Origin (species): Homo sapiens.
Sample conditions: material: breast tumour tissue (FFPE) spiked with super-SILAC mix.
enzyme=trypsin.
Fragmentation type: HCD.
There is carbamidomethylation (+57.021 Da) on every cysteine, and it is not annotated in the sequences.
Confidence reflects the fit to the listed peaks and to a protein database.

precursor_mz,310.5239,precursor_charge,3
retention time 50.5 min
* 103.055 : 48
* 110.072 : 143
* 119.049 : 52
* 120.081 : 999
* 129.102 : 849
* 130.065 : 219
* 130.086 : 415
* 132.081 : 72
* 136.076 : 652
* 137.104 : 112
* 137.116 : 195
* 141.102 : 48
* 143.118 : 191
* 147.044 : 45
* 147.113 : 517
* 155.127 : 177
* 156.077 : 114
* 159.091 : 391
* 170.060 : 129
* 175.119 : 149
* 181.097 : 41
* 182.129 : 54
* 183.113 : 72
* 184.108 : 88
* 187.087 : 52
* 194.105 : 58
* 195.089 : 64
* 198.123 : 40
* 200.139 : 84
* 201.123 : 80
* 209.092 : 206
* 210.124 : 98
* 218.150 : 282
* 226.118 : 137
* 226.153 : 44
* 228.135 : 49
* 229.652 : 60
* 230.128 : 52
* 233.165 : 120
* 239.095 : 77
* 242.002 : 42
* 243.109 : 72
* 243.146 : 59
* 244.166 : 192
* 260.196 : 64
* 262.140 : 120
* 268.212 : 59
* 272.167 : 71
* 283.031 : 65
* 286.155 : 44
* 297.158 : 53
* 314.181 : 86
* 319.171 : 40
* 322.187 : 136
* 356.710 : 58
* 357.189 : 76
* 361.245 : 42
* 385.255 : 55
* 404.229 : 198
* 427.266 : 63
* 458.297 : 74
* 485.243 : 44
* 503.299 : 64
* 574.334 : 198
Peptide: LNKAVWAK
ID confidence: 99%
Chemical formula: C44H72N12O10 | Calculated mass: 928.5494 Da | Explained intensity: 38% | From protein: Large ribosomal subunit protein eL31 (RPL31, P62899) | Position in protein: 68-75 | Organism: Homo sapiens | Neutral mass: 928.550 Da
Explained peaks: 147.113 y1+ | 218.150 y2+ | 404.229 y3+ | 503.299 y4+ | 574.334 y5+ | 228.135 b2+ | 427.266 b4+ | 356.710 b6++ | 129.102 y1-H2O+ | 130.086 y1-NH3+ | 201.123 y2-NH3+ | 194.105 y3-NH3++ | 210.124 b2-H2O+ | 200.139 a2+ | 314.181 internal NKA | 159.091 Imm-W